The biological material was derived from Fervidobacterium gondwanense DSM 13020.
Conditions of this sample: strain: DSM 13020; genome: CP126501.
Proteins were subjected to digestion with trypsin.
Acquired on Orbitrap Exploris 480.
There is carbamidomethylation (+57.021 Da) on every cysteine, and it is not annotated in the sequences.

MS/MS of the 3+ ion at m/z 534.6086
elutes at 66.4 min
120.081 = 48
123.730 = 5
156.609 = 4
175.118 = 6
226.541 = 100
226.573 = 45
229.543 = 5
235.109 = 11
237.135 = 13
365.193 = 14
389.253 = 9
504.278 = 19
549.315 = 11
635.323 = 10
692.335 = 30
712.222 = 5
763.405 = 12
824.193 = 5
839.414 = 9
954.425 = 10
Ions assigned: y1+ at 175.118, y3+ at 389.253, y4+ at 504.278, y5+ at 635.323, y6+ at 692.335, y7+ at 839.414, y8+ at 954.425, b2+ at 237.135, b3+ at 365.193, b5+ at 549.315, b7+ at 763.405, Imm-F at 120.081
Best match: VHQLAVDFGMDTLR, 99%
Modified residues: none | Theoretical neutral mass: 1600.8032 Da | Matched intensity: 51% | From protein: Beta-glucosidase/6-phospho-beta-glucosidase/beta-galactosidase (SAMN02745226_00405, A0A1M7S144) | Protein positions: 67-80 | Organism: Fervidobacterium gondwanense